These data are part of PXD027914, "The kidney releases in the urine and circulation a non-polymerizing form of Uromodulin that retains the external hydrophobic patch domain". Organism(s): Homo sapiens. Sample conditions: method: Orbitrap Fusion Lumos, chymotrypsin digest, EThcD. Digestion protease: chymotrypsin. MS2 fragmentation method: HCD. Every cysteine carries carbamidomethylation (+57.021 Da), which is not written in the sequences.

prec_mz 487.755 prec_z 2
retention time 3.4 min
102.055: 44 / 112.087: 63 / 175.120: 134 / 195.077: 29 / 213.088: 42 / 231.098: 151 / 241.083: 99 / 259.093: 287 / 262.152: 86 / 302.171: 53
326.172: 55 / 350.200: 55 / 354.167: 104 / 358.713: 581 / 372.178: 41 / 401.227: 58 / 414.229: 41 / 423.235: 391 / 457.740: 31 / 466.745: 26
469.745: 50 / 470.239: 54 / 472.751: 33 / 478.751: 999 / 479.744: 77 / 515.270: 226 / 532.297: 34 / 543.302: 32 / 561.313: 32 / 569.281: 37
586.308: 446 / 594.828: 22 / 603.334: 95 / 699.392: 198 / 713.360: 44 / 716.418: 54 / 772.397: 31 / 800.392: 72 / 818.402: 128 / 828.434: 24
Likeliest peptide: EEIANRSR [99%]
PTMs: none | Calculated mass: 973.4941 Da | Share of listed intensity explained: 87% | Protein's organism: Homo sapiens | Precursor neutral mass: 973.495 Da | Peptide ends: one end was not made by the enzyme
Interpreted peaks:
ion	m/z
a1	102.055
immonium R-NH3	112.087
y1	175.120
a2	231.098
b2-H2O	241.083
b2	259.093
y2	262.152
y5++	302.171
y6-NH3++	350.200
b3-H2O	354.167
y6++	358.713
b3	372.178
y3-NH3	401.227
y7-H2O++	414.229
y7++	423.235
parent-H2O++	478.751
y4-NH3	515.270
y4	532.297
y5-NH3	586.308
y5	603.334
y6-NH3	699.392
b6	713.360
y6	716.418
a7	772.397
b7	800.392
y7-NH3	828.434